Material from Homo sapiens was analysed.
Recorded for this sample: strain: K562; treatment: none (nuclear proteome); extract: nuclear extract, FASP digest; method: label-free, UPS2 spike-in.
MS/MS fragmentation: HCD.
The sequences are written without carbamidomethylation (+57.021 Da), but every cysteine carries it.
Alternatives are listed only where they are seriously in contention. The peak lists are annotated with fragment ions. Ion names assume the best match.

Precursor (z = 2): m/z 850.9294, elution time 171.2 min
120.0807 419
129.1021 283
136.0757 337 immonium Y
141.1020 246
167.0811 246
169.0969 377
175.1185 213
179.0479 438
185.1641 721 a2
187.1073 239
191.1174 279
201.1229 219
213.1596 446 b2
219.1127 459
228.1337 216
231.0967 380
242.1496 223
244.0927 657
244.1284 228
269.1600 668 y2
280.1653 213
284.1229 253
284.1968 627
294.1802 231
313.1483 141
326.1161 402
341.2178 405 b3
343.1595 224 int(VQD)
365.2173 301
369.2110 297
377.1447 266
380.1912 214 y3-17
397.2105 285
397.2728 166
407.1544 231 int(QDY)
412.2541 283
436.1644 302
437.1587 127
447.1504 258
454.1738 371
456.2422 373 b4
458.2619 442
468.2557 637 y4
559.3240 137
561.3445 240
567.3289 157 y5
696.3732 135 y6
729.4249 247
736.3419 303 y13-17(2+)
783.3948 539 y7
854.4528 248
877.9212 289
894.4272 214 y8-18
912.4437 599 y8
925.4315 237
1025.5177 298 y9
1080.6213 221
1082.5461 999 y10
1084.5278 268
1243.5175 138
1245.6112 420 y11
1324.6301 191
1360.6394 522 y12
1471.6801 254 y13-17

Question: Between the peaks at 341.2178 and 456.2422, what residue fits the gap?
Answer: The spacing comes out at 115.0244. That corresponds to aspartate (D), residue mass 115.0269.

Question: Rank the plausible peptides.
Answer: LVQDYGLESEVAQHL (0.99)